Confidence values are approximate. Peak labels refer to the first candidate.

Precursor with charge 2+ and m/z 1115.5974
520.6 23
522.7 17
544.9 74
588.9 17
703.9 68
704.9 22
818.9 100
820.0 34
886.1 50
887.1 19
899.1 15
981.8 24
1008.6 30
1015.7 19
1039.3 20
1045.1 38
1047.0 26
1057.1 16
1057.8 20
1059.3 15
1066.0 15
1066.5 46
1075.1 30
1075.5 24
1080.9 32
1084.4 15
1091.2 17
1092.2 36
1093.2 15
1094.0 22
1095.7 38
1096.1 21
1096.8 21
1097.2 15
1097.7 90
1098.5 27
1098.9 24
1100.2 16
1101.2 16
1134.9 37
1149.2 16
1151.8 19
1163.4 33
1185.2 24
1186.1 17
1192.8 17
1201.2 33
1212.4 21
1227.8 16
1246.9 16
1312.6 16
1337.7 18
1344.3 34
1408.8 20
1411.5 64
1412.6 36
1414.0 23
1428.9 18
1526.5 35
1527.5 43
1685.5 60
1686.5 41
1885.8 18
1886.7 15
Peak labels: [(544.9, "y5"), (588.9, "b3"), (703.9, "b4"), (704.9, "b4 isotope"), (818.9, "b5"), (820.0, "b5 isotope"), (886.1, "y8"), (887.1, "y8 isotope"), (1045.1, "b7"), (1098.5, "y10"), (1185.2, "y11"), (1186.1, "y11 isotope"), (1212.4, "b9-NH3"), (1344.3, "b10"), (1411.5, "y13"), (1412.6, "y13 isotope"), (1526.5, "y14"), (1685.5, "b13"), (1686.5, "b13 isotope"), (1885.8, "y17"), (1886.7, "y17 isotope")]
Possible peptides:
1) (+229.16)-DMIDN(+0.98)LLSPDLIDGVLTR, 30%

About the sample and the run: Sample origin: Homo sapiens. Conditions of this sample: material: lens capsule; fraction: 23% acetonitrile elution step. Proteolysis was carried out with trypsin. The mass spectrometer used was Orbitrap Fusion, with CID as the fragmentation method. Fragment tolerance: 0.5 m/z.